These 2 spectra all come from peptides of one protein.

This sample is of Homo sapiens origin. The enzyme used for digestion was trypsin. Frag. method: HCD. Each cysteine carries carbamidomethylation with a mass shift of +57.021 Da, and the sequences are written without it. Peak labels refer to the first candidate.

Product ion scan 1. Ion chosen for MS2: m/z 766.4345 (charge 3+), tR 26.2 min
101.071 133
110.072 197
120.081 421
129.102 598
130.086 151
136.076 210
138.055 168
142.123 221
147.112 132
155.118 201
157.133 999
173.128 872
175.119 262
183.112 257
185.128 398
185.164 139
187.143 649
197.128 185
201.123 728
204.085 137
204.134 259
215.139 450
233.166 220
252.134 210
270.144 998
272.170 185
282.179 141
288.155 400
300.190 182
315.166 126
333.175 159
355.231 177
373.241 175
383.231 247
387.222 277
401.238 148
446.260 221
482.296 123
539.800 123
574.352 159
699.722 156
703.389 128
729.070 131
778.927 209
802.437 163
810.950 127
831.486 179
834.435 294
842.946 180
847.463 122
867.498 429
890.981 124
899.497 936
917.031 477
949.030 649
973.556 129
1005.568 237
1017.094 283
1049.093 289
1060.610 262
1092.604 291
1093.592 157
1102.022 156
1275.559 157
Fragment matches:
mz,ion
147.112,y1+
204.134,y2+
333.175,y3+
446.260,y4+
574.352,y5+
703.389,y6+
831.486,y7+
778.927,y13++
842.946,y14++
899.497,y15++
949.030,y16++
1005.568,y17++
1049.093,y18++
699.722,y18+++
1092.604,y19++
201.123,b2+
288.155,b3+
401.238,b4+
129.102,y1-H2O+
130.086,y1-NH3+
315.166,y3-H2O+
810.950,y14-CH4SO++
834.435,y14-NH3++
867.498,y15-CH4SO++
890.981,y15-NH3++
917.031,y16-CH4SO++
1017.094,y18-CH4SO++
1060.610,y19-CH4SO++
183.112,b2-H2O+
270.144,b3-H2O+
383.231,b4-H2O+
482.296,b5-H2O+
173.128,a2+
373.241,a4+
282.179,internal-SLV-H2O
300.190,internal-SLV
387.222,internal-SSLV
101.071,imm(Q)
110.072,imm(H)
Peptide matches:
#1 LSSLVIQM(ox)AHKEIKEKLEGK, probability 99%

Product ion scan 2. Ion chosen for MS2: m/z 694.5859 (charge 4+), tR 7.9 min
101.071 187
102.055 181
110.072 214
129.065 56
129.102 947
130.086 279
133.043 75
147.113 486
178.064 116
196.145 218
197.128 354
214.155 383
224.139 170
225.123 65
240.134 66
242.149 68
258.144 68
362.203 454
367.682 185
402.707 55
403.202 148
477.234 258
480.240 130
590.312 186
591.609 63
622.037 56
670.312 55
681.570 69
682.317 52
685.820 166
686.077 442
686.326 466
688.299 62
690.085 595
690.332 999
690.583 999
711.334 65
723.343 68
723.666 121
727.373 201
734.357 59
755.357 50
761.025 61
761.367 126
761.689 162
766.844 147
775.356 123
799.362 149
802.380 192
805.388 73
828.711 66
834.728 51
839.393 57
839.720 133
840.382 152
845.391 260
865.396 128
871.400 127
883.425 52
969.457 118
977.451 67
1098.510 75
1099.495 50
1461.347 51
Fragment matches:
mz,ion
147.113,y1+
362.203,y3+
477.234,y4+
590.312,y5+
727.373,y6+
969.457,y8+
1098.510,y9+
977.451,y17++
802.380,y21+++
845.391,y22+++
242.149,b2+
711.334,b13++
775.356,b14++
805.388,b21+++
129.102,y1-H2O+
130.086,y1-NH3+
258.144,y2-NH3+
799.362,y13-H2O++
224.139,b2-H2O+
225.123,b2-NH3+
734.357,b6-NH3+
367.682,b6-NH3++
402.707,b7-H2O++
403.202,b7-NH3++
480.240,b9-NH3++
766.844,b14-NH3++
101.071,a1+
214.155,a2+
690.085,precursor-H2O++++
690.332,precursor-NH3++++
102.055,imm(E)
110.072,imm(H)
133.043,imm(C(cam))
690.583,precursor-NH3++++ M+1
Peptide matches:
#1 QLESHRAPGPSTCQKENQHLDSQK, probability 99%

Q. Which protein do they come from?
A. A-kinase anchor protein 4 (AKAP4, Q5JQC9).

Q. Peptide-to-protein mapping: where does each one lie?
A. LSSLVIQMAHKEIKEKLEGK (224-243), QLESHRAPGPSTCQKENQHLDSQK (600-623).

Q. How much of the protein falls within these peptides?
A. 44 of 854 residues (5%).